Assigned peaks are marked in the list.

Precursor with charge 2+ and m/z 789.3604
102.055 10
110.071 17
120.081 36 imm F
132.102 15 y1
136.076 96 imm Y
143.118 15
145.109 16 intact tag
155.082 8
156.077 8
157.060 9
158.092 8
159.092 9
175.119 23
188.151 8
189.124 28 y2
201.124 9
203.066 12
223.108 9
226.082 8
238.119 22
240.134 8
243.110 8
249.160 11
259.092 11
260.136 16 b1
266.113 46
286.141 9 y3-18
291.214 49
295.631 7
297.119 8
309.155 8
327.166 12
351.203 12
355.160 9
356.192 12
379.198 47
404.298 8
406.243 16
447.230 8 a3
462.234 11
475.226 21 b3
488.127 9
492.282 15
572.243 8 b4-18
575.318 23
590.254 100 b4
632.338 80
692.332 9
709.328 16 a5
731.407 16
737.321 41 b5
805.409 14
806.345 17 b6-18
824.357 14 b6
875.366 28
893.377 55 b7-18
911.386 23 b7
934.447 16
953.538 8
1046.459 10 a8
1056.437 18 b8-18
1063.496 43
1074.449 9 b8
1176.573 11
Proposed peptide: (itraq4)-DSQDFSSYLSDGL
How sure: 99%
Formula: C65[13C]3H100N15[15N]O27
Precursor error: +3.0 ppm
Share of listed intensity explained: 43%
Backbone bonds with an ion: 9 of 12
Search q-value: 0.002

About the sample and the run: The sample material stems from Mus musculus. Conditions of this sample: material: sperm; itraq mix: Cmtm4 knockout and wild type. Proteolysis: trypsin. These spectra were measured on Q Exactive.